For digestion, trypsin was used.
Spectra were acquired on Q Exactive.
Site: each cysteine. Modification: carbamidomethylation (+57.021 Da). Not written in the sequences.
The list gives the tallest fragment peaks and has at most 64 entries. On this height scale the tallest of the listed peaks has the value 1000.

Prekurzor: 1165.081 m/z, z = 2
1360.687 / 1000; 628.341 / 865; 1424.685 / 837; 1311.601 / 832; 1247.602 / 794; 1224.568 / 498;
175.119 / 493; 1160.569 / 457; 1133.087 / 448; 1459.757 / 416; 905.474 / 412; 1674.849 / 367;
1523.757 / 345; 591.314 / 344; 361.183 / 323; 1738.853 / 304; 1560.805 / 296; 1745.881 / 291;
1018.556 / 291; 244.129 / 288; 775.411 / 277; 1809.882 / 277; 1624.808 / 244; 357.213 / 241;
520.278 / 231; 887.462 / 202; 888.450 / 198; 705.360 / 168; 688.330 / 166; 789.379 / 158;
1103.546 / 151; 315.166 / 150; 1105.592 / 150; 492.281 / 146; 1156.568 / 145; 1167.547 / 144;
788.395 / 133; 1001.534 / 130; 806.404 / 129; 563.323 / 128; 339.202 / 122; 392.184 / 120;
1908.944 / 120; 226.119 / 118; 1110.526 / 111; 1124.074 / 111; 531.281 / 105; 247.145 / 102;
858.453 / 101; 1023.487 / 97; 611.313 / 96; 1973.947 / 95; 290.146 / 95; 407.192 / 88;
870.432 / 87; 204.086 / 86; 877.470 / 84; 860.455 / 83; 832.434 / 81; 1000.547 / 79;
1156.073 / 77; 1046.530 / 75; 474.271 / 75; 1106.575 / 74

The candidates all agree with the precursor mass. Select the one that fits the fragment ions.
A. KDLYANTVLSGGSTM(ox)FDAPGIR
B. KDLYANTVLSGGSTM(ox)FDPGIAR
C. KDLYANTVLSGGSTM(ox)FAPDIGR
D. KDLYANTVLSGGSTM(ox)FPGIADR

D (KDLYANTVLSGGSTM(ox)FPGIADR). b and y ions matched: 22 for A, 22 for B, 22 for C and 25 for D.

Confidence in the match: 99%
Ion assignments: 1360.687: y14-CH4SO, 628.341: y6, 1424.685: y14, 1311.601: y13, 1247.602: y13-CH4SO, 1224.568: y12, 175.119: y1, 1160.569: y12-CH4SO, 1133.087: p-CH4SO 2+, 1459.757: y15-CH4SO, 905.474: b8, 1674.849: y17-CH4SO, 1523.757: y15, 591.314: b5, 361.183: y3, 1738.853: y17, 1560.805: y16-CH4SO, 1745.881: y18-CH4SO, 1018.556: b9, 244.129: b2, 775.411: y7, 1809.882: y18, 1624.808: y16, 357.213: b3, 520.278: b4, 887.462: b8-H2O, 888.450: b8-NH3, 705.360: b6, 688.330: b6-NH3, 789.379: b7-NH3, 1103.546: y11-CH4SO, 315.166: internal-NTV, 1105.592: b10, 492.281: a4, 1156.568: p-NH3 2+, 1167.547: y11, 788.395: b7-H2O, 1001.534: b9-NH3, 806.404: b7, 563.323: a5, 339.202: b3-H2O, 392.184: internal-DLY, 1908.944: y19-CH4SO, 226.119: b2-H2O, 1110.526: y10, 858.453: y8-CH4SO, 1023.487: y9, 611.313: y6-NH3, 290.146: y2, 1000.547: b9-H2O, 1156.073: p-H2O 2+, 1046.530: y10-CH4SO, 474.271: y4